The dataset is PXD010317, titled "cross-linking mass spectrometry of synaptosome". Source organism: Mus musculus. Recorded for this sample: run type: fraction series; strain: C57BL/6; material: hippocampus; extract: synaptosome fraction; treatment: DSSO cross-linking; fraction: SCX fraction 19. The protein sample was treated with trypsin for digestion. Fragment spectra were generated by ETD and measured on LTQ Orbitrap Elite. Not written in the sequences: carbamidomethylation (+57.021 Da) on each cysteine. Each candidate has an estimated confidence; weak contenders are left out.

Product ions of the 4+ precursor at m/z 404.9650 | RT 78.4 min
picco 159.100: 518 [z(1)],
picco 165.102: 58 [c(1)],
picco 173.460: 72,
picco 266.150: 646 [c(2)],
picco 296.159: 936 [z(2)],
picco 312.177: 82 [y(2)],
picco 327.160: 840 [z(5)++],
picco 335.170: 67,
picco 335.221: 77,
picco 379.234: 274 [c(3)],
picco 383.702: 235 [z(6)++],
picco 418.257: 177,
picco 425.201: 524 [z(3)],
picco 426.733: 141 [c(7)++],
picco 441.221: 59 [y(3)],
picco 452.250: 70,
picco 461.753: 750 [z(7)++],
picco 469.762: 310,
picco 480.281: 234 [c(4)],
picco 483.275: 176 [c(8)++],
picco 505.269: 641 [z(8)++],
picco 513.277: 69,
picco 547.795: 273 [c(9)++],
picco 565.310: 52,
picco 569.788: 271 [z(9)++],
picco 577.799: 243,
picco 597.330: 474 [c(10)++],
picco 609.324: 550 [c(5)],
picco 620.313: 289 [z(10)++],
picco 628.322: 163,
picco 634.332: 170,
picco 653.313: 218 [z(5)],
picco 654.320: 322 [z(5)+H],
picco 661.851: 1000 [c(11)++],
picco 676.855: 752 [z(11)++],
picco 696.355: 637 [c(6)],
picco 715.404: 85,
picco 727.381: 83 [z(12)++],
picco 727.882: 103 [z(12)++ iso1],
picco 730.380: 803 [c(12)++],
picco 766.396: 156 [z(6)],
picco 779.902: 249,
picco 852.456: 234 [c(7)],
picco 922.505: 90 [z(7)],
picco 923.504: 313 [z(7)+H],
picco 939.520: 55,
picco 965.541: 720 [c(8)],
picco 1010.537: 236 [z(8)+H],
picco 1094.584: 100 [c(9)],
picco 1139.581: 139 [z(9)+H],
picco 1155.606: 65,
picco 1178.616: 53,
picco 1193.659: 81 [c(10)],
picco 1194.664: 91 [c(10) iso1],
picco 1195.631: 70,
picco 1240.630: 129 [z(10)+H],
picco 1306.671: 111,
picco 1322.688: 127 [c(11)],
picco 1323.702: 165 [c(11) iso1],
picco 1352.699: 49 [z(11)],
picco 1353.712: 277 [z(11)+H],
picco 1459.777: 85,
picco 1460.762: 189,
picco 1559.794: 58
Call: FTLTESRLEVEHR, 99%
Modifications: none | Theoretical neutral mass: 1615.8318 Da | Precursor error: -0.6 ppm | Explained intensity: 86% | Bonds covered: 12 of 12 | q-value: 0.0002 | Organism: Mus musculus | Observed mass: 1615.831 Da